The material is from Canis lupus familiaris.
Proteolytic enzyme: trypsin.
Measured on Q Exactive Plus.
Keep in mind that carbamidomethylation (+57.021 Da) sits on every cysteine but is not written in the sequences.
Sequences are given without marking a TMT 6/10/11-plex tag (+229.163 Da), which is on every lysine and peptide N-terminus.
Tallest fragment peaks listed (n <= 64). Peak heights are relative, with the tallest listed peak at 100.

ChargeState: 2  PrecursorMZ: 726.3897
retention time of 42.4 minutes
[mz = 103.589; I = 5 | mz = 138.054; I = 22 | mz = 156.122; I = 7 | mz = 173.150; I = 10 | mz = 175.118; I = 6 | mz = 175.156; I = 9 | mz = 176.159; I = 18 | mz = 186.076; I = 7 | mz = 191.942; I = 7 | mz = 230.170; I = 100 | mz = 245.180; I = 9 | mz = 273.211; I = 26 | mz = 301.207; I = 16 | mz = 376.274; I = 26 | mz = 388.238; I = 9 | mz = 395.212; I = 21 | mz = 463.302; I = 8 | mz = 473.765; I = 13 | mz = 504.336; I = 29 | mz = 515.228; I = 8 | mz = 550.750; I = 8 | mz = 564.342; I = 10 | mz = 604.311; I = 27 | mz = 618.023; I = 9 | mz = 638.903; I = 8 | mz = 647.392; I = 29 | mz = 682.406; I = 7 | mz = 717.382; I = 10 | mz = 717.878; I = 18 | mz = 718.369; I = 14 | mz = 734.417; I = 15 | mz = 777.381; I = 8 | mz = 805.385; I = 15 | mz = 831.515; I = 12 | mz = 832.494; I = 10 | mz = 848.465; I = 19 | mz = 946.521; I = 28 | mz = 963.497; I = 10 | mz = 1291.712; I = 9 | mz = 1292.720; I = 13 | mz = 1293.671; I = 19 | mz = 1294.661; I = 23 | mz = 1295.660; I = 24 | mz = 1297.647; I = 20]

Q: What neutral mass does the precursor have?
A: That works out to 1450.765 Da: (m/z − 1.00728) × 2.

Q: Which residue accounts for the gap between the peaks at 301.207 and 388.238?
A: Taking the difference yields 87.031, in agreement with serine (S), residue mass 87.032.

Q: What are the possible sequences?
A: ASTDNSPSSK, 99%

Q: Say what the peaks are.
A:
| m/z | ion |
|---|---|
| 376.274 | y1 |
| 463.302 | y2 |
| 647.392 | y4 |
| 734.417 | y5 |
| 848.465 | y6 |
| 963.497 | y7 |
| 301.207 | b1 |
| 388.238 | b2 |
| 604.311 | b4 |
| 805.385 | b6 |
| 273.211 | a1 |
| 717.382 | prec-H2O²⁺ |
| 717.878 | prec-NH3²⁺ |
| 230.170 | whole tag |

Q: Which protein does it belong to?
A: Neuromodulin (GAP43, A0A8P0SFM9), residues 197 to 206 (other genes whose proteins hold it: 1).

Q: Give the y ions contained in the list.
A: y1, y2, y4, y5, y6 and y7.

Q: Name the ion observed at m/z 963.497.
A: At m/z 963.497: y7, corresponding to the last 7 residues (DNSPSSK), charge 1+.